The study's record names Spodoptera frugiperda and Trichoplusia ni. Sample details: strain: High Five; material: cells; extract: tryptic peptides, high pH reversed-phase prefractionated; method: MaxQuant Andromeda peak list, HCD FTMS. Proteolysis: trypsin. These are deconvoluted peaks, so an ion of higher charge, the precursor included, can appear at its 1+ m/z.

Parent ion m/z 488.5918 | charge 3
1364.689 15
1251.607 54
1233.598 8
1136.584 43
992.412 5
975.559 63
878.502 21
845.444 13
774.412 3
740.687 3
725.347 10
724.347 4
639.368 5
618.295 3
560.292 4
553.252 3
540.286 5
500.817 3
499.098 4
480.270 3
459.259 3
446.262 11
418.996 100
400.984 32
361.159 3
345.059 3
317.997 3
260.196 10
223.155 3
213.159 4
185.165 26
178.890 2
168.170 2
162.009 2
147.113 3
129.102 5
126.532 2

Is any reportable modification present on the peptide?
Yes, report deamidation on N10.

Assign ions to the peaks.
  129.102 y1-H2O
  147.113 y1
  185.165 a2
  213.159 b2
  260.196 y2
  446.262 y4
  540.286 y10^2+
  774.412 y7
  845.444 y8
  1136.584 y11
  1233.598 y12-H2O
  1251.607 y12
  1364.689 y13

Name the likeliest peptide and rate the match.
VIDGPHAGRN(deam)GEIK
Posterior probability: 0.95

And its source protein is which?
Transcription elongation factor SPT5 (LOC118273716, A0A2H1V6P2, Spodoptera frugiperda), residues 662 to 675; number of other genes with the same peptide: 1.

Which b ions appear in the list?
b2.

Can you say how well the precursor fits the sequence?
We calculate m/z 488.5916, so the error is +0.5 ppm.